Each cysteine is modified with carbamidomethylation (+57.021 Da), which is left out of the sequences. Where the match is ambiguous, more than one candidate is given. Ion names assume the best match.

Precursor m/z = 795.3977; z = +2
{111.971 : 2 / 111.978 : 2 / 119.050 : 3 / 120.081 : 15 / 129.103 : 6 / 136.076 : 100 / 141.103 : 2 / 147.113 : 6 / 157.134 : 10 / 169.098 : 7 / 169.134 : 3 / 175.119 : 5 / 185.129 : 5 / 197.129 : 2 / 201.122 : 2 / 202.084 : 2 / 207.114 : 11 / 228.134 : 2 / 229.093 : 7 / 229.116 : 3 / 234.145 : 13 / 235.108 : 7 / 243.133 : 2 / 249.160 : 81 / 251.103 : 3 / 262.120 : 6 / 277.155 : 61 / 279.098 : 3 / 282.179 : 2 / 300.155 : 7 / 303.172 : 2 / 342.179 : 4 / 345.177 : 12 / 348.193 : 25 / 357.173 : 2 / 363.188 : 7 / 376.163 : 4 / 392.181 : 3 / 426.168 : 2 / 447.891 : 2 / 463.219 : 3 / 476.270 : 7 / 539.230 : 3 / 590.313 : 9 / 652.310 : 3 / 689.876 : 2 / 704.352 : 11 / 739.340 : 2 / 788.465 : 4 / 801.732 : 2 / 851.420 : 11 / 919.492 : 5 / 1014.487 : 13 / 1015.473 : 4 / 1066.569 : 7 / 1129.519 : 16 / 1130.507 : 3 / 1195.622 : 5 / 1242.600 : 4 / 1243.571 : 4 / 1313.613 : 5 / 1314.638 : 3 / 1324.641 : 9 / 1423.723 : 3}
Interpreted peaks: y1 (147.11), y2 (234.15), y3 (363.19), y4 (476.27), y5 (590.31), y6 (704.35), y7 (851.42), y8 (1014.49), y9 (1129.52), y10 (1242.60), b2 (277.16), b3 (348.19), y1-18 (129.10), y3-18 (345.18), a2 (249.16), internal AL-28 (157.13), internal AL (185.13), internal LD-28 (201.12), internal YA-28 (207.11), internal NI (228.13), internal NN (229.09), internal LD (229.12), internal YA (235.11), internal IE (243.13), internal DY-28 (251.10), internal FN (262.12), internal DY (279.10), internal ALD (300.16), internal NNI (342.18), internal FNN (376.16), internal LDY (392.18), internal DYF (426.17), internal YALD (463.22), immonium F (120.08), immonium Y (136.08)
Proposed sequence: IYALDYFNNIESK
Assignment confidence: high
Also possible: none found
Modified residues: none
Chemical formula: C74H108N16O23
Calculated monoisotopic mass: 1588.7773 Da
Mass error: +2.2 ppm
Intensity explained: 83%
Protein match: Outer membrane protein assembly factor BamA (TPE_0344, S5ZS06)
Protein positions: 72-84
Precursor neutral mass: 1588.781 Da

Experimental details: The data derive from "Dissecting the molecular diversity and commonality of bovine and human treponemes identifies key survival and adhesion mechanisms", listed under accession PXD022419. Protease: trypsin. Data acquired on Q Exactive.